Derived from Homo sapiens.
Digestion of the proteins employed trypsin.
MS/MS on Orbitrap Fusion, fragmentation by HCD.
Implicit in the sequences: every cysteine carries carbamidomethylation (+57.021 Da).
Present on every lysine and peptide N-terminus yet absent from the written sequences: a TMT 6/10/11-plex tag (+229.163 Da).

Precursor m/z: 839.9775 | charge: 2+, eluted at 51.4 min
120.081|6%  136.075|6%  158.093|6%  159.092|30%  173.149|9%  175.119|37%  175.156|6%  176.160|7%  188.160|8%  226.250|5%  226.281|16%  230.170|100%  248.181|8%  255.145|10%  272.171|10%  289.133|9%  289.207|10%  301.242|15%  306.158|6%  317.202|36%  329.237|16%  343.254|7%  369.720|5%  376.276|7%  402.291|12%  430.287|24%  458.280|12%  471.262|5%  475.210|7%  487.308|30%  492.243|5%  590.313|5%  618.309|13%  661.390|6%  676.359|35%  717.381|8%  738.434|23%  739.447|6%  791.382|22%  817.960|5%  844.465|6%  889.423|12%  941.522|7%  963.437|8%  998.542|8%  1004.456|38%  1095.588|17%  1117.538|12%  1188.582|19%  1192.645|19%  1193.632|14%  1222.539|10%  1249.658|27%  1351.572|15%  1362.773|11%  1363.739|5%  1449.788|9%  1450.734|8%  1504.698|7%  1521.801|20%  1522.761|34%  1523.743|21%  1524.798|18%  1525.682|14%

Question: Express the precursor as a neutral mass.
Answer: M = (m/z − 1.00728) × 2 = 1677.940 Da.

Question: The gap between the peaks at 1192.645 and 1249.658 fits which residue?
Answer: The gap amounts to 57.013; the matching residue is glycine (G) at residue mass 57.021.

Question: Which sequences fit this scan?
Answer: SLGPPGPPFNITPR - confident, 99%

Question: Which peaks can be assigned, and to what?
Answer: 120.08: imm(F), 158.09: y1-NH3, 175.12: y1, 230.17: whole tag, 255.15: y2-NH3, 272.17: y2, 289.21: a1, 317.20: b1, 402.29: a2, 430.29: b2, 471.26: y8 2+, 487.31: b3, 738.43: b6, 844.47: y7, 941.52: y8, 998.54: y9, 1095.59: y10, 1192.65: y11, 1249.66: y12